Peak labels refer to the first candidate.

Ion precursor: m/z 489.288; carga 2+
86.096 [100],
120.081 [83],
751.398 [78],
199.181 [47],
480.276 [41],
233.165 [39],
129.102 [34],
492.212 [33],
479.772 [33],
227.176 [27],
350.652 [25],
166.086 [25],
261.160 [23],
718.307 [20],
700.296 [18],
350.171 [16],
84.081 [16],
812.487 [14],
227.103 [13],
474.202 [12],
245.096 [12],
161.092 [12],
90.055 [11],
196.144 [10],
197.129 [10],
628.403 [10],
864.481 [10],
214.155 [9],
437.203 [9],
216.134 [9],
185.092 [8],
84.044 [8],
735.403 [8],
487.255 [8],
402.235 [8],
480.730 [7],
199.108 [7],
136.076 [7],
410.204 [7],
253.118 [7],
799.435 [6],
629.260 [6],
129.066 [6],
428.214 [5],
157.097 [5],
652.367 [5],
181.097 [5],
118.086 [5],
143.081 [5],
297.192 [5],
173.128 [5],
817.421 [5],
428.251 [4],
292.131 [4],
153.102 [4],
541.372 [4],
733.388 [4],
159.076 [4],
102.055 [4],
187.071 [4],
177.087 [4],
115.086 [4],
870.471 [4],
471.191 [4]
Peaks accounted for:
166.086: y(1)
253.118: y(2)
350.171: y(3)
437.203: y(4)
751.398: y(7)
864.481: y(8)
227.176: b(2)
541.372: b(5)
628.403: b(6)
812.487: b(8)
733.388: y(7)-H2O
199.181: a(2)
157.097: int. SP-CO
185.092: int. SP
216.134: int. SK
402.235: int. SKVS
84.081: immonium K-NH3
86.096: immonium L/I
120.081: immonium F
Sequence: LLSKVSPSF
Estimated confidence: secure, 99%
Other candidates: nothing close
Modified residues: none
Chemical formula: C46H76N10O13
Matched intensity: 49%
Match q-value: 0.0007
Protein: Origin recognition complex subunit 2 (ORC2, Q13416)
Organism: Homo sapiens
Measured neutral mass: 976.561 Da
Order not shown by the fragments: S3-V5

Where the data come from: Taxon: Homo sapiens. Sample details: run type: fraction series; strain: SK-N-MC expressing HLA-A*02:01; material: cells; health: Ewing sarcoma; treatment: interferon gamma; dose: 100 IU/mL; time: 24 h; extract: HLA class I peptides (bb7.2 immunoprecipitation); fraction: 9. Take into account that no protease digestion was applied to these peptides. Instrument: Orbitrap Fusion (fragmentation by HCD).